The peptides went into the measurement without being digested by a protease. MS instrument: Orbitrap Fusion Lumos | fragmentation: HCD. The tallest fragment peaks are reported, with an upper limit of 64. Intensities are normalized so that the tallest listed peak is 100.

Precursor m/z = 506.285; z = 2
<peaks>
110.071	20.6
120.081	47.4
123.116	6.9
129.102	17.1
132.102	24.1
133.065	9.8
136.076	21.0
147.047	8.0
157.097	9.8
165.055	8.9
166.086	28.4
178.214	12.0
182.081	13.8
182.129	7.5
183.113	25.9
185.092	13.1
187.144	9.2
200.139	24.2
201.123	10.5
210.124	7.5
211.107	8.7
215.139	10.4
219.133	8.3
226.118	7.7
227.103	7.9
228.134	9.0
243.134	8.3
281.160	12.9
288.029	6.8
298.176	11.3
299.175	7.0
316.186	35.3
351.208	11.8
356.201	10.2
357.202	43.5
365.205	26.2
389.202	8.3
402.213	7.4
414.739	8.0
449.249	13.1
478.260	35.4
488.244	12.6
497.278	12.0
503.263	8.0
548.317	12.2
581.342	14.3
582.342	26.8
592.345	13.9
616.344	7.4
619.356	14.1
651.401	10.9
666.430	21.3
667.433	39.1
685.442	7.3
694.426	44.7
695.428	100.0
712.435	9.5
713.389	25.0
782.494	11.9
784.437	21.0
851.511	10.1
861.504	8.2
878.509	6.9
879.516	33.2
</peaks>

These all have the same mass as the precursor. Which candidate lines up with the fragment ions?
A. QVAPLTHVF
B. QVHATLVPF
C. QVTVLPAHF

A.

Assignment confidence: confident, 99%
Ions assigned: 110.071 is immonium H, 120.081 is immonium F, 166.086 is y1, 200.139 is a2, 210.124 is b2-H2O, 211.107 is b2-NH3, 228.134 is b2, 281.160 is b3-H2O, 299.175 is b3, 357.202 is y6++, 365.205 is b7-H2O++, 402.213 is y3, 414.739 is b8-H2O++, 449.249 is int PLTH, 497.278 is parent-H2O++, 503.263 is y4, 548.317 is int PLTHV, 592.345 is b6-H2O, 616.344 is y5, 784.437 is y7